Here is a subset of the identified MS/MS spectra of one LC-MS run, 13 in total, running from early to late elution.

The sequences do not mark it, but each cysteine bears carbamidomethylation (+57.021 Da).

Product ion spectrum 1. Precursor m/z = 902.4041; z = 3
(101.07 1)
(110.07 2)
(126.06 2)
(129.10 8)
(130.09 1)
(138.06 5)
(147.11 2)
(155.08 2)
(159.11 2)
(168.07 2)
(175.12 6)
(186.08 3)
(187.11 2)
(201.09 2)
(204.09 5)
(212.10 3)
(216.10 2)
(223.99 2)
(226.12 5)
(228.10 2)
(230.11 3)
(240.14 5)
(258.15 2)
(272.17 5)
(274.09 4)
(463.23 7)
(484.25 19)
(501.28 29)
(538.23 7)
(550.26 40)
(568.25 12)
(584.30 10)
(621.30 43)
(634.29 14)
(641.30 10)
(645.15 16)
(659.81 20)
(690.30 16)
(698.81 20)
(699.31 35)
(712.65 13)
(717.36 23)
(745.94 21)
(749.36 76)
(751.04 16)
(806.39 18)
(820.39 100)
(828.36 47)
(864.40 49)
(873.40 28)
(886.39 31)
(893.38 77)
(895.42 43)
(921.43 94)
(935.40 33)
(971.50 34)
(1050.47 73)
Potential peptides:
- GSTQENHLREEDMQETAQASGGSSR	fairly high
Calculated mass: 2704.1743 Da; Precursor error: +6.0 ppm; Explained intensity: 48%
Assigned peaks:
ion	m/z
y1	175.12
y5	463.23
y6	550.26
y7	621.30
y8	749.36
y9	820.39
y10	921.43
y11	1050.47
b11^2+	641.30
b12^2+	698.81
b14^2+	828.36
b3-H2O	228.10
b10-NH3^2+	568.25
b12-NH3^2+	690.30
internal TQ-H2O	212.10
internal ASG	216.10
internal TQ	230.11
imm. Q	101.07
imm. H	110.07

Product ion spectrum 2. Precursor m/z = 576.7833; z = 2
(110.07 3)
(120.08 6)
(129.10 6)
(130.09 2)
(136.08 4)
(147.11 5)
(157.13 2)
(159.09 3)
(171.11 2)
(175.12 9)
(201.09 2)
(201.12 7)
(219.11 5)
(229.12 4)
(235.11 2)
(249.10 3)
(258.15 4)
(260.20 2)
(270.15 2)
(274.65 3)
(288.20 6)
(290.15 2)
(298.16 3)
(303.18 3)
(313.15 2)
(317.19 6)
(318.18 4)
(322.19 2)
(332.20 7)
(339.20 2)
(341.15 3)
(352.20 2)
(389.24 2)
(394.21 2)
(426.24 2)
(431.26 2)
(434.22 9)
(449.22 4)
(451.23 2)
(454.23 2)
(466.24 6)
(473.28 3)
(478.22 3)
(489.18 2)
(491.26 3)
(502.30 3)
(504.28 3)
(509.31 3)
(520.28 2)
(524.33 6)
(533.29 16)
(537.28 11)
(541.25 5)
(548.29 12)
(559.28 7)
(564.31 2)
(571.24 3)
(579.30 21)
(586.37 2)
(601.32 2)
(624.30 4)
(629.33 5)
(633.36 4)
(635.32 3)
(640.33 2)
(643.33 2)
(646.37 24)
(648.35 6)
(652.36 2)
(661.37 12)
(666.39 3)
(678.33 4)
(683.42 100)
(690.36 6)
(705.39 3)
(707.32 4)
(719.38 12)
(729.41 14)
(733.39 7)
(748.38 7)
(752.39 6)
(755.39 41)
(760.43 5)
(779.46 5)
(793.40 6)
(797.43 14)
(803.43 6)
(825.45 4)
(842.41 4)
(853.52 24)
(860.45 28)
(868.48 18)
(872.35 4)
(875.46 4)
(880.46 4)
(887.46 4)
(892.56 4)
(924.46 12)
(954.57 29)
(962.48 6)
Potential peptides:
- EVMM[+15.9949]IVMQR	fairly high
Calculated mass: 1151.5501 Da; Precursor error: +1.7 ppm; Explained intensity: 19%
Assigned peaks:
ion	m/z
y1	175.12
y2	303.18
y3	434.22
y4	533.29
y5	646.37
y6	793.40
y7	924.46
b2	229.12
y6-CH4SO	729.41
y7-CH4SO	860.45
b4-H2O	489.18
a2	201.12

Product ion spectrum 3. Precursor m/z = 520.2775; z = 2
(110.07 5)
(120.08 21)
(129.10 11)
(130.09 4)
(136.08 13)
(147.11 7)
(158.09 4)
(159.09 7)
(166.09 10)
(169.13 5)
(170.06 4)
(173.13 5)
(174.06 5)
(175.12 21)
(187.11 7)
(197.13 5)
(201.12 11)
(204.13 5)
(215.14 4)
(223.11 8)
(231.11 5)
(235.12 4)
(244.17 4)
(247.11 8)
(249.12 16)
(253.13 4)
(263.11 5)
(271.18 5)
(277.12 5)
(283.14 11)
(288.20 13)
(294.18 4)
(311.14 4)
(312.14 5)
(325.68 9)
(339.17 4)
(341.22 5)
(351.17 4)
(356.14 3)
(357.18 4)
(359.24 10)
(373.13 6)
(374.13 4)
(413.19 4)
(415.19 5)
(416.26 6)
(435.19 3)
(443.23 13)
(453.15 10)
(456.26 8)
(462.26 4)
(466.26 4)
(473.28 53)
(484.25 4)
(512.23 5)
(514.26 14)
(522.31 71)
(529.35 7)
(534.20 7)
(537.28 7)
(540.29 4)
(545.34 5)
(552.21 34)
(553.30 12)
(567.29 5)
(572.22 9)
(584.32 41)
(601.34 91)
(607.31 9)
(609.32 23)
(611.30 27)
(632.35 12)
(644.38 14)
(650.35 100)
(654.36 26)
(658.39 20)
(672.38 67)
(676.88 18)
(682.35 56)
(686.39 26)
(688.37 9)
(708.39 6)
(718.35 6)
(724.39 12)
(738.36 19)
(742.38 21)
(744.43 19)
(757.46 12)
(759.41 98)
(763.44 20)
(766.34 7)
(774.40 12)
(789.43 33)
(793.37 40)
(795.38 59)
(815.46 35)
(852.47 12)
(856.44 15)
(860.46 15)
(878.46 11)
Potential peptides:
- EFLPSATFK	fairly high
Calculated mass: 1038.5386 Da; Precursor error: +1.8 ppm; Explained intensity: 14%
Assigned peaks:
ion	m/z
y1	147.11
y2	294.18
y4	466.26
y5	553.30
y6	650.35
y6^2+	325.68
y7	763.44
b2	277.12
y1-H2O	129.10
y1-NH3	130.09
y6-H2O	632.35
a2	249.12
imm. F	120.08

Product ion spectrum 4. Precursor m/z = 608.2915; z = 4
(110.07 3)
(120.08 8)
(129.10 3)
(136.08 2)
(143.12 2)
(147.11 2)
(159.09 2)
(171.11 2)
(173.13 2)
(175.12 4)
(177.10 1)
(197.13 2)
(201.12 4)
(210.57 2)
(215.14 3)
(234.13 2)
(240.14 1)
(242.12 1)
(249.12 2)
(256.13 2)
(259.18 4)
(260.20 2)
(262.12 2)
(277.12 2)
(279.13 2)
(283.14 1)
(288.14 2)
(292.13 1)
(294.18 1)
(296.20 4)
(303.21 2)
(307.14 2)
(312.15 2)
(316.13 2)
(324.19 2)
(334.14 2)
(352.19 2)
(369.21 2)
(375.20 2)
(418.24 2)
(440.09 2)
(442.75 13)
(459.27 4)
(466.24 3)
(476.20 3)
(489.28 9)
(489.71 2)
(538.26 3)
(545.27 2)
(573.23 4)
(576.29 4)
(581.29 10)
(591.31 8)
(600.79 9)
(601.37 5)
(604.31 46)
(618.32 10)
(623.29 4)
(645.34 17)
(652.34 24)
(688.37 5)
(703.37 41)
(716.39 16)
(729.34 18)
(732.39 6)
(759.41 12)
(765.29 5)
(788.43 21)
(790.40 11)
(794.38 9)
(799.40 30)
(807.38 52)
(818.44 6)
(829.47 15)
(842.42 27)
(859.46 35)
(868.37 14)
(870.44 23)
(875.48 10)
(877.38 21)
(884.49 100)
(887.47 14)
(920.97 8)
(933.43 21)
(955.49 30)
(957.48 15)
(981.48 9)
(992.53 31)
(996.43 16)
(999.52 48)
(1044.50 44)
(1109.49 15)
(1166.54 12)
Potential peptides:
- EGFEGAMNEHNIEIGVVGEDRK	fairly high
Calculated mass: 2429.1281 Da; Precursor error: +3.6 ppm; Explained intensity: 17%
Assigned peaks:
ion	m/z
y1	147.11
y2	303.21
y3	418.24
y5	604.31
y6	703.37
y6^2+	352.19
y8	859.46
b3	334.14
y1-H2O	129.10
b3-H2O	316.13
b6-H2O	573.23
b18-H2O^2+	933.43
imm. H	110.07
imm. F	120.08

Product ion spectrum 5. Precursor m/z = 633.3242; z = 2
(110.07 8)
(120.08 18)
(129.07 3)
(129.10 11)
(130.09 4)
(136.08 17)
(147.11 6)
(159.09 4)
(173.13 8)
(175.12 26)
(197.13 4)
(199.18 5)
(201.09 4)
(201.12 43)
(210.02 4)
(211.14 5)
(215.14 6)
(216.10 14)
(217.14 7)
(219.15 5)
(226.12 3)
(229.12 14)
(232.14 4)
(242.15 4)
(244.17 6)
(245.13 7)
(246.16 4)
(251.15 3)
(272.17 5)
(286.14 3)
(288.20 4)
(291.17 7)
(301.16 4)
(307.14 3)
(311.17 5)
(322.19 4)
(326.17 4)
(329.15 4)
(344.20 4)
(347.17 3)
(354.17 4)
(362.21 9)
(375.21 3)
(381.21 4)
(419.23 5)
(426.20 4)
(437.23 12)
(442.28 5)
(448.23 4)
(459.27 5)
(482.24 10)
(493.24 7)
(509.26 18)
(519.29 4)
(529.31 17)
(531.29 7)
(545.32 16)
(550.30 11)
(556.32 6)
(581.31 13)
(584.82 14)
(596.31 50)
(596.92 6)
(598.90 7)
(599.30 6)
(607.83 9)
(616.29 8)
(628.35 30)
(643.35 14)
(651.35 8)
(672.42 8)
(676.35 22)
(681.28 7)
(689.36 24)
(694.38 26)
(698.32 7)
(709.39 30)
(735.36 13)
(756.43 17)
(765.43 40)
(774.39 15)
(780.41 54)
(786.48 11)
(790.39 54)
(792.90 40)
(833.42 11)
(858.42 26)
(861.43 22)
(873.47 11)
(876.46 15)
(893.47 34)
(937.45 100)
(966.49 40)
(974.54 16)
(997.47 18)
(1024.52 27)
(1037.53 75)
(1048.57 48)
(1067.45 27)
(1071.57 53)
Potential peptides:
- DIAGEAISFASGK	high
Calculated mass: 1264.6299 Da; Precursor error: +3.1 ppm; Explained intensity: 27%
Assigned peaks:
ion	m/z
y1	147.11
y3	291.17
y4	362.21
y5	509.26
y6	596.31
y7	709.39
y8	780.41
y10	966.49
y11	1037.53
b2	229.12
y1-H2O	129.10
y1-NH3	130.09
y4-H2O	344.20
a2	201.12
internal ASG	216.10
internal IAG	242.15
internal AGEA	329.15
internal AISF	419.23
imm. F	120.08

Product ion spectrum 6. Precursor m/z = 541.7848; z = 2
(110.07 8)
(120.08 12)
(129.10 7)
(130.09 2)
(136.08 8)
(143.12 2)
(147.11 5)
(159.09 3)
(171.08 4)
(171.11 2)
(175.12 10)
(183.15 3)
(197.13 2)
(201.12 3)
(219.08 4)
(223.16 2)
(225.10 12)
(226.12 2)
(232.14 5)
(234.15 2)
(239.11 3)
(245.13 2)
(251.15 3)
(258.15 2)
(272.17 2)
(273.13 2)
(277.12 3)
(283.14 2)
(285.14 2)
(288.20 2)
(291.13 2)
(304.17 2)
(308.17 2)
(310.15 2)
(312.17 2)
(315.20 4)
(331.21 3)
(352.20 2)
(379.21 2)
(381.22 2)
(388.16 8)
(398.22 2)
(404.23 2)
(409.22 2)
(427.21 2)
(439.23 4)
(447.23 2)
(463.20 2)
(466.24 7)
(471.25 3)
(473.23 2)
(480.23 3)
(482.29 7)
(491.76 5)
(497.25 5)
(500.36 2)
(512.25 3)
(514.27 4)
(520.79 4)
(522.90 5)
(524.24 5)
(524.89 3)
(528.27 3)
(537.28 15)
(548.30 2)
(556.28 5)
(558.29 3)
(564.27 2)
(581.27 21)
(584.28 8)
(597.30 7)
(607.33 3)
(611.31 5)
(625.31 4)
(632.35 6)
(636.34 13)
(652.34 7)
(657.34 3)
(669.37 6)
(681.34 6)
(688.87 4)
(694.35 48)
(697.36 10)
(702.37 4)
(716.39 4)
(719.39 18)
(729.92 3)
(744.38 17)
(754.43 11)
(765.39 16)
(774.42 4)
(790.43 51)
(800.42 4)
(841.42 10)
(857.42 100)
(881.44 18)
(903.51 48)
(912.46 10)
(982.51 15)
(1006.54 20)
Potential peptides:
- GLFEVAGSFR	fairly high
Calculated mass: 1081.5556 Da; Precursor error: -0.6 ppm; Explained intensity: 12%
Assigned peaks:
ion	m/z
y1	175.12
y3	409.22
y4	466.24
y5	537.28
y6	636.34
y7	765.39
y8	912.46
b2	171.11
b4	447.23
a2	143.12
imm. F	120.08

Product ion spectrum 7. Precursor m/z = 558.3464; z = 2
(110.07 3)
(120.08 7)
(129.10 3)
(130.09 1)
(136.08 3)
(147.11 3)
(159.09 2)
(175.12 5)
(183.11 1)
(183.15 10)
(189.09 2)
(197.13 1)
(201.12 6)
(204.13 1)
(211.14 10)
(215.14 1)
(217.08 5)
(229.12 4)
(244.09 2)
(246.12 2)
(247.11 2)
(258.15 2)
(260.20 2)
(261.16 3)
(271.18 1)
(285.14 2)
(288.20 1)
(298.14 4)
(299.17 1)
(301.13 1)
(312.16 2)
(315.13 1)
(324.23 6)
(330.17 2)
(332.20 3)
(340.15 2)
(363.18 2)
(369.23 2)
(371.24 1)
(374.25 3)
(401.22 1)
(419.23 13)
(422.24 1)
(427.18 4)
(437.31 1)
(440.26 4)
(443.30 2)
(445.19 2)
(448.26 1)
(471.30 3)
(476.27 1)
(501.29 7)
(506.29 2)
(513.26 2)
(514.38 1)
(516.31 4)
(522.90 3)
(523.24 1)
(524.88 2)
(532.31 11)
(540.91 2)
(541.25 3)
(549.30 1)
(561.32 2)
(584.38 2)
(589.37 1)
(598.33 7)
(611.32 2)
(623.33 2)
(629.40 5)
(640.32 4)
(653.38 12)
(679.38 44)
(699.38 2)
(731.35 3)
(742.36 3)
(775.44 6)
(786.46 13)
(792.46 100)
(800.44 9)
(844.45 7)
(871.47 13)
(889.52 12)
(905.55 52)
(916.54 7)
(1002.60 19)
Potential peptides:
- LPILFISGQK	high
Calculated mass: 1114.6750 Da; Precursor error: +2.9 ppm; Explained intensity: 59%
Assigned peaks:
ion	m/z
y1	147.11
y3	332.20
y4	419.23
y5	532.31
y6	679.38
y7	792.46
y8	905.55
y9	1002.60
b2	211.14
b3	324.23
b4	437.31
b5	584.38
y1-H2O	129.10
y1-NH3	130.09
y2-NH3	258.15
y4-H2O	401.22
a2	183.15
internal IS-H2O	183.11
internal IS	201.12
internal LF	261.16
internal ILF	374.25
internal PILF	471.30
imm. F	120.08

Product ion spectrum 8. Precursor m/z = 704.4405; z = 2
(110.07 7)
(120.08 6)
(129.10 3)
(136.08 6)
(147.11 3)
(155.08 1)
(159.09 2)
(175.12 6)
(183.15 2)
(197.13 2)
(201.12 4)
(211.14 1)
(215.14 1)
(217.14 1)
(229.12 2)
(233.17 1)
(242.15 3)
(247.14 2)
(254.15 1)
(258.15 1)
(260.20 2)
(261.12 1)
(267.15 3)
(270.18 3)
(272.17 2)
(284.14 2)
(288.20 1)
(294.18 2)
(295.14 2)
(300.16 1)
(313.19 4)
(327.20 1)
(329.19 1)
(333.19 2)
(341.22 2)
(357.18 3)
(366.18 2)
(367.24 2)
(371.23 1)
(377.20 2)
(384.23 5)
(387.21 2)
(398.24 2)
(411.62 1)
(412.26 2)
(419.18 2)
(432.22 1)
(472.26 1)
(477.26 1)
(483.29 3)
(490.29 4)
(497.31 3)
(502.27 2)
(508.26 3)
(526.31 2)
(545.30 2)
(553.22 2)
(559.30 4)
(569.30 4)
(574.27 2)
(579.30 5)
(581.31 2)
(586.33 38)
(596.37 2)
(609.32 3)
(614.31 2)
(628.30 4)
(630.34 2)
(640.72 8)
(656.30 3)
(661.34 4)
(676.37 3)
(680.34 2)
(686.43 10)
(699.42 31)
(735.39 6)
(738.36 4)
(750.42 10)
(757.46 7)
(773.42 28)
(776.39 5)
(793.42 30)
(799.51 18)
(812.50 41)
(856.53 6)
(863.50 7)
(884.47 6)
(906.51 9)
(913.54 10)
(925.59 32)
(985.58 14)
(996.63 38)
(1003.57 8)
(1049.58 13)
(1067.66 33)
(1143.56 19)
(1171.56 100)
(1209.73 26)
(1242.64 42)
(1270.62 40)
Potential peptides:
- VVAAAALLLPGVGTR	high
Calculated mass: 1406.8609 Da; Precursor error: +3.9 ppm; Explained intensity: 34%
Assigned peaks:
ion	m/z
y1	175.12
y3	333.19
y6	586.33
y7	699.42
y8	812.50
y9	925.59
y10	996.63
y11	1067.66
y13	1209.73
b3	270.18
b4	341.22
b5	412.26
b6	483.29
b7	596.37
y6-NH3	569.30
y8-NH3^2+	398.24
internal VAA	242.15
internal PGV	254.15
internal VGT	258.15
internal VAAA	313.19
internal AAAL	327.20
internal LPGV	367.24
Probable co-eluting peptide: FFVNPGSATGAYQPWLTEK, 3+, precursor 705.02. Ions: y1 147.11, b2 295.14, y3 377.20, y4 490.29, y5 676.37, y6 773.42

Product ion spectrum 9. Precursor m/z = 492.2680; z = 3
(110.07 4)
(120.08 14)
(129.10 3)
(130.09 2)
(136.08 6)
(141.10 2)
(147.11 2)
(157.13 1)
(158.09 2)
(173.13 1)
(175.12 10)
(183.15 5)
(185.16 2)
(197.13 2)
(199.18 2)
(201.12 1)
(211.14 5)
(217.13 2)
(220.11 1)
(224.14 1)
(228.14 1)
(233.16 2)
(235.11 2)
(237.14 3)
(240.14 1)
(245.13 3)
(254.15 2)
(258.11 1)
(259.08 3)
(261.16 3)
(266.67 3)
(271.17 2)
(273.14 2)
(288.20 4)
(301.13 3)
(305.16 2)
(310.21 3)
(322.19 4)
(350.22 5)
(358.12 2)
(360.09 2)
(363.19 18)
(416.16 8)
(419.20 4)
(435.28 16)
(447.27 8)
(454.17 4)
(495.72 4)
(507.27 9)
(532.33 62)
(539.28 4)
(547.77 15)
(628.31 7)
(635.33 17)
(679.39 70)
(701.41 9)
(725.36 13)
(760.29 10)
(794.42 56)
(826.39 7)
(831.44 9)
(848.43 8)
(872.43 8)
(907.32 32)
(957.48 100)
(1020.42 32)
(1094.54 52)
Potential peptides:
- APLVHYDFPFLR	high
Calculated mass: 1473.7769 Da; Precursor error: +3.6 ppm; Explained intensity: 68%
Assigned peaks:
ion	m/z
y1	175.12
y2	288.20
y3	435.28
y4	532.33
y4^2+	266.67
y5	679.39
y6	794.42
y7	957.48
y8	1094.54
y8^2+	547.77
y1-NH3	158.09
y2-NH3	271.17
a2	141.10
internal PL-CO	183.15
internal PL	211.14
internal FP-CO	217.13
internal VH	237.14
internal FP	245.13
internal HY-CO	273.14
internal HY	301.13
internal PLV	310.21
internal LVH	350.22
internal HYD	416.16
internal PLVH	447.27
internal PLVHYD	725.36
imm. H	110.07
imm. F	120.08
imm. Y	136.08

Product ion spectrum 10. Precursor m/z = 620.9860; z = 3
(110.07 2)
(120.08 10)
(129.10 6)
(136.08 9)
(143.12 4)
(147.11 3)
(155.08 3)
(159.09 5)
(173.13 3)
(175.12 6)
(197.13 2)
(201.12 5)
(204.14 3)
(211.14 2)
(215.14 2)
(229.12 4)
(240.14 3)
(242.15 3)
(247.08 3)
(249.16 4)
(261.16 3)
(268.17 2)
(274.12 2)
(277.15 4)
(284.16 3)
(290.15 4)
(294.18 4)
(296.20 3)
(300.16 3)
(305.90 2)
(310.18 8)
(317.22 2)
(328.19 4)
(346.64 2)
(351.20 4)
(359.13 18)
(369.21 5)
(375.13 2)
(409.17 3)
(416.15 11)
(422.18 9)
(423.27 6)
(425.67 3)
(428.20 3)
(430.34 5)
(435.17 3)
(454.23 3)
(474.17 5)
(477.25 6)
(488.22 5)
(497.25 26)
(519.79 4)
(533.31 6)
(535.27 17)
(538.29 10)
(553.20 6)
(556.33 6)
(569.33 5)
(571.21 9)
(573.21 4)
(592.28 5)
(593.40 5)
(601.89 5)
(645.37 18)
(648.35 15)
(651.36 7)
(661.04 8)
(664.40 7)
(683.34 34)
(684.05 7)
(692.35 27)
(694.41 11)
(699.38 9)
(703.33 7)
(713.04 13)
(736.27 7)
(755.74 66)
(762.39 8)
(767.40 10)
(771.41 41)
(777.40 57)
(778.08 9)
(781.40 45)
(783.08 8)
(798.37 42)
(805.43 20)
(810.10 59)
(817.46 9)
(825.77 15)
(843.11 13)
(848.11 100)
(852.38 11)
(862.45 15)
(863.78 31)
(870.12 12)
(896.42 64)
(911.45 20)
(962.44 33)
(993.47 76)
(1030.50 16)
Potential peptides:
- GPLTTVLADPDGWDLYK	high
Calculated mass: 1859.9305 Da; Precursor error: +3.0 ppm; Explained intensity: 20%
Assigned peaks:
ion	m/z
y1	147.11
y2	310.18
y3	423.27
y4	538.29
y6	781.40
y7	896.42
y8	993.47
b2	155.08
b3	268.17
b4	369.21
b6	569.33
y1-H2O	129.10
b4-H2O	351.20
b7-H2O	664.40
imm. Y	136.08

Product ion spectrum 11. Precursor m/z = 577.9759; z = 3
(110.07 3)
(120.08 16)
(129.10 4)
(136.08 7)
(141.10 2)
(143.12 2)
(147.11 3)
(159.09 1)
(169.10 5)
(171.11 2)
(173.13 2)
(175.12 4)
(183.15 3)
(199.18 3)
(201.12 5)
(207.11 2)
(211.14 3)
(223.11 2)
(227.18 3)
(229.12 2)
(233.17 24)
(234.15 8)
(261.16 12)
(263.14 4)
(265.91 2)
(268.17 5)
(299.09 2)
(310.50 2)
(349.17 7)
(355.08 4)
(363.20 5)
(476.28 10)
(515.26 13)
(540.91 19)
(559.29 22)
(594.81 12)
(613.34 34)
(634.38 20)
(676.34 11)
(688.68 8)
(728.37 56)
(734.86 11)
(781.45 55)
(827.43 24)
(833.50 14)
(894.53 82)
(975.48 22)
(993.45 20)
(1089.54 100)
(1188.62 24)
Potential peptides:
- LPAVYVDFVDHITSR	high
Calculated mass: 1730.8992 Da; Precursor error: +3.9 ppm; Explained intensity: 47%
Assigned peaks:
ion	m/z
y1	175.12
y3	363.20
y4	476.28
y5	613.34
y6	728.37
y7	827.43
y9	1089.54
y10	1188.62
y10^2+	594.81
y11^2+	676.34
b2	211.14
a2	183.15
internal PA-CO	141.10
internal AV-CO	143.12
internal PA	169.10
internal AV	171.11
internal VY	263.14
internal PAV	268.17
imm. H	110.07
imm. F	120.08
imm. Y	136.08

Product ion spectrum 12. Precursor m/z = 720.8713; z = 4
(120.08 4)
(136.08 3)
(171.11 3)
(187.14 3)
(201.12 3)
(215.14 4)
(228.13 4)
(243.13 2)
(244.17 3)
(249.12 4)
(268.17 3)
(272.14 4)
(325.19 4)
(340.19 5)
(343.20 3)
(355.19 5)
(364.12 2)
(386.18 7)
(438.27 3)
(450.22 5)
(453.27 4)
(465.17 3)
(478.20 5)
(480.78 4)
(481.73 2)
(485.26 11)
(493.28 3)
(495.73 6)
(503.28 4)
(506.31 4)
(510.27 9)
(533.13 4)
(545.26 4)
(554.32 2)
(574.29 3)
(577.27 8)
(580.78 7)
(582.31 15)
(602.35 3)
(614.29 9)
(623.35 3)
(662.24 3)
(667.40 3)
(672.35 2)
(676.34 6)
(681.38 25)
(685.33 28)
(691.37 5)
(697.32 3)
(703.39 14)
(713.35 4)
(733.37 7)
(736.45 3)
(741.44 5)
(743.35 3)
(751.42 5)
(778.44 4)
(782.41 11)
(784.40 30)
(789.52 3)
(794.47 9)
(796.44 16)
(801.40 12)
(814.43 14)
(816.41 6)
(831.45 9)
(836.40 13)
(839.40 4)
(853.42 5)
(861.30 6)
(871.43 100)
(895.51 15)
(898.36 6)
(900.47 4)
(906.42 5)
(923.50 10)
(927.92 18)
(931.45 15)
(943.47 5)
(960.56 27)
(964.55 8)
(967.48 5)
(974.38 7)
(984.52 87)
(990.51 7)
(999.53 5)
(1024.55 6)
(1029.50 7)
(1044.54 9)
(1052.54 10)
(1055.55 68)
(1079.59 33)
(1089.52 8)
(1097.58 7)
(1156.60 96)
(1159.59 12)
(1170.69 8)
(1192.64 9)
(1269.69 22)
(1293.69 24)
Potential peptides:
- LNPEGGHVVGPCVAAETLDEVLIHEPK	fairly high
Calculated mass: 2879.4487 Da; Precursor error: +2.5 ppm; Explained intensity: 13%
Assigned peaks:
ion	m/z
y2	244.17
y4	510.27
y5	623.35
y6	736.45
y8	964.55
y9	1079.59
y10	1192.64
y11	1293.69
b2	228.13
b3	325.19
b10-NH3	943.47
b14-H2O^2+	685.33
b17-NH3^2+	836.40

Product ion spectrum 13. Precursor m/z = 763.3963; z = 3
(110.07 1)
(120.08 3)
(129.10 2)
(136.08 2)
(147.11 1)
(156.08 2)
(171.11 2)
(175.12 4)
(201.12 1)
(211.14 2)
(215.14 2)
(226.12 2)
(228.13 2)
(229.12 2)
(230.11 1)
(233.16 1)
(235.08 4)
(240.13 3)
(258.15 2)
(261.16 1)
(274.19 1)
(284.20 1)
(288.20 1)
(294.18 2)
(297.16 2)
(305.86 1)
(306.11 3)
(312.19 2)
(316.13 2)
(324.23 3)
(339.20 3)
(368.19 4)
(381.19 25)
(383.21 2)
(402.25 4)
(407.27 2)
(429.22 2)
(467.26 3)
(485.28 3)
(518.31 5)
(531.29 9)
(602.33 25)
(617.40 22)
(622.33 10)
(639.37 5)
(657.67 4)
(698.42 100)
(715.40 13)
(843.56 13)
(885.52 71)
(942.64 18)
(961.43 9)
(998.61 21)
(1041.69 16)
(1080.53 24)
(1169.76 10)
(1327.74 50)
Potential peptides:
- TQTSDPAM[+15.9949]LPTMIGLLAEAGVR	fairly high
Calculated mass: 2287.1552 Da; Precursor error: +5.2 ppm; Explained intensity: 41%
Assigned peaks:
ion	m/z
y1	175.12
y2	274.19
y4	402.25
y5	531.29
y6	602.33
y7	715.40
y9	885.52
y10	998.61
y13	1327.74
b2	230.11
b9	961.43
internal AGV	228.13
internal PAM[+15.9949]	316.13
internal PAM[+15.9949]L	429.22
Probable co-eluting peptide: VASVQVVIIPILFK, 2+, precursor 763.49. Ions: y1 147.11, b2 171.11, b3 258.15, y2 294.18, y5 617.40, y8 942.64, y10 1169.76

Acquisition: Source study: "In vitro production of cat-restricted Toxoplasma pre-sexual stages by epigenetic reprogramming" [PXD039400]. Species in the dataset: Homo sapiens and Toxoplasma gondii RH. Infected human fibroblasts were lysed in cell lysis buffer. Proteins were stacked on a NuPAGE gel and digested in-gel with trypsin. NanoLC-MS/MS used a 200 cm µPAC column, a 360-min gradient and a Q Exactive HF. Experimental condition: strain: RH AP2XII-1 mAID / AP2XI-2 mAID; material: infected human foreskin fibroblast cells; genotype: AP2XII-1 and AP2XI-2 conditional double knockdown (auxin-inducible degron); treatment: indole-3-acetic acid (AP2 depletion); time: 48 h; medium: DMEM with 10% fetal bovine serum. The digestion used trypsin. Acquired on Q Exactive HF.